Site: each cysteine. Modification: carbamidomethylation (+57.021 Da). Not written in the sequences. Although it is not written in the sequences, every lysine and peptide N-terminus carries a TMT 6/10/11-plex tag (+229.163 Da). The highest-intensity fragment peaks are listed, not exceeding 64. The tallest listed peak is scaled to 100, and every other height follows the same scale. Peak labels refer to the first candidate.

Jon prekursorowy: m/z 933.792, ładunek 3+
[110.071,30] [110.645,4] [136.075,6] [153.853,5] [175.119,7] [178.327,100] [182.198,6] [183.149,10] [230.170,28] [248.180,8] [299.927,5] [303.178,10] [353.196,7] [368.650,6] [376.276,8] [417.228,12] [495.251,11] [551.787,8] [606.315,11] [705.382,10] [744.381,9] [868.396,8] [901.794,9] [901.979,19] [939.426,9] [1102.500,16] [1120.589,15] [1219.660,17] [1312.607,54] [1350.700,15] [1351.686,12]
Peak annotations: 110.071 imm(H), 136.075 imm(Y), 175.119 y1, 230.170 tag ion, 303.178 y2, 606.315 b4, 705.382 b5, 744.381 b12(2+), 939.426 y8, 1120.589 b9, 1219.660 b10, 1312.607 y11, 1350.700 b11
Best hit: SAMSVQSSLVMHPIYAYGSEEQR [very strong]
Mods: only the fixed ones | Formula: C118[13C]4H192N31[15N]O39S2 | Monoisotopic mass: 2798.3570 Da | Cleavages seen: 9 of 22 | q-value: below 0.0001 | Protein match: Glutaryl-CoA dehydrogenase, mitochondrial (GCDH, Q92947) | Residues: 139-161 | Species: Homo sapiens | Order taken from the database: S1-S4, Q6-L9, P13-Y15, A16-E21

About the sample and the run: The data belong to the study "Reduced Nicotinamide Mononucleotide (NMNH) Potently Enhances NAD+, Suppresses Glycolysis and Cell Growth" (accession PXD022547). organism=Homo sapiens. Enzyme used for proteolysis: trypsin. The spectra come from Orbitrap Fusion Lumos, and fragmentation was by HCD.